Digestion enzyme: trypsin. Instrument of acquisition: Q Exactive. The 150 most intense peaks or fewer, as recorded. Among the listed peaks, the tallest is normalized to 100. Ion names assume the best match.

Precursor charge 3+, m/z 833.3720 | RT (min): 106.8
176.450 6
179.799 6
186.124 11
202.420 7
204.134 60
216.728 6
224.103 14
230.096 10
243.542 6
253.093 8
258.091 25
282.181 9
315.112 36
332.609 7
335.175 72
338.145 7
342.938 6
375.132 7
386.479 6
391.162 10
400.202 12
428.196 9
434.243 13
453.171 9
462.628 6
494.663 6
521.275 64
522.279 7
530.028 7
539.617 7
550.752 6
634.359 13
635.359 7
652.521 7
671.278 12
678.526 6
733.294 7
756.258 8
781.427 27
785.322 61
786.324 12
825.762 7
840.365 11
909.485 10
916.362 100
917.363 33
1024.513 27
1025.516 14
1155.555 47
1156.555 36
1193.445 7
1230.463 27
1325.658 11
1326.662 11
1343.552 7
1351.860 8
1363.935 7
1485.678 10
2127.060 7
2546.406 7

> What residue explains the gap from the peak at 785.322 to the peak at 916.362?
The step is 131.040; methionine (M) has residue mass 131.040 and matches it.

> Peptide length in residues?
22 residues long.

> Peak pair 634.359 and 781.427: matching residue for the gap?
A gap of 147.068 fits phenylalanine (F), residue mass 147.068.

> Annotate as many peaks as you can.
204.134 [y2]; 335.175 [y3]; 434.243 [y4]; 521.275 [y5]; 634.359 [y6]; 781.427 [y7]; 909.485 [y8]; 1024.513 [y9]; 1155.555 [y10]; 1325.658 [y12]; 1485.678 [y13]; 338.145 [b3]; 453.171 [b4]; 671.278 [b6]; 785.322 [b7]; 916.362 [b8]; 1230.463 [b11]; 1343.552 [b12]; 186.124 [y2-H2O]; 230.096 [internal PC[Carbamidomethyl]-CO]; 253.093 [internal HD]; 258.091 [internal PC[Carbamidomethyl]]; 315.112 [internal PC[Carbamidomethyl]G]; 375.132 [internal MDQ]; 391.162 [internal DQF]; 428.196 [internal PC[Carbamidomethyl]GI]; 522.279 [y5 isotope]; 635.359 [y6 isotope]; 786.324 [b7 isotope]; 917.363 [b8 isotope]; 1025.516 [y9 isotope]; 1156.555 [y10 isotope]; 1326.662 [y12 isotope]

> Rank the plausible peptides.
AEHDFANMPC[Carbamidomethyl]GIMDQFISVMGK
Assignment confidence: very strong, 99%
Lower-ranked matches: nothing close

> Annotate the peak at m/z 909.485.
At m/z 909.485: y8, corresponding to the last 8 residues (QFISVMGK), charge 1+.

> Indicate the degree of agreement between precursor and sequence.
The theoretical m/z is 833.3706, which gives an error of +1.7 ppm.